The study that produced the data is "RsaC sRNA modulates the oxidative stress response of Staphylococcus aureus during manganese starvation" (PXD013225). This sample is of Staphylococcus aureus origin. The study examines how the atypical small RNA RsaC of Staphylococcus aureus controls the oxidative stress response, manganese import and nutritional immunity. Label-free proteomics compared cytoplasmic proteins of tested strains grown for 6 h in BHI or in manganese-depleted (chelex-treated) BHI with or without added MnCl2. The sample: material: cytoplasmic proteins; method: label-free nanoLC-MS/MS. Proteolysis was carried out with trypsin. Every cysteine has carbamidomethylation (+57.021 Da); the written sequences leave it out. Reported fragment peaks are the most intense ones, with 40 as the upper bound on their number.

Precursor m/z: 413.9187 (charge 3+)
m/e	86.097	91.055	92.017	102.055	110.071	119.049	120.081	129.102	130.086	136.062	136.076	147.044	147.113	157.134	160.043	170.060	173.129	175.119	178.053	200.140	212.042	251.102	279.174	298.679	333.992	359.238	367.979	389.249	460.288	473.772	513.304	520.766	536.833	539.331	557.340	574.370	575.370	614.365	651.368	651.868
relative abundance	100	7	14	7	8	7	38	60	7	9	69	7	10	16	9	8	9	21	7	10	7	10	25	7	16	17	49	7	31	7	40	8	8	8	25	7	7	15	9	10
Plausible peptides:
1. KLGVDLGPTAIR (0.99)
PTMs: none
Calculated monoisotopic mass: 1238.7347 Da
Mass error: -0.3 ppm
Bonds covered: 6 of 11
Protein's organism: Staphylococcus aureus
Measured neutral mass: 1238.734 Da
Stretches of unproven order: K1-D5, A10-I11
Identified fragments: 175.119 = y1+, 359.238 = y3+, 460.288 = y4+, 557.340 = y5+, 279.174 = y5++, 614.365 = y6+, 513.304 = b5+, 539.331 = y5-H2O+, 298.679 = y6-H2O++, 86.097 = Imm-L/I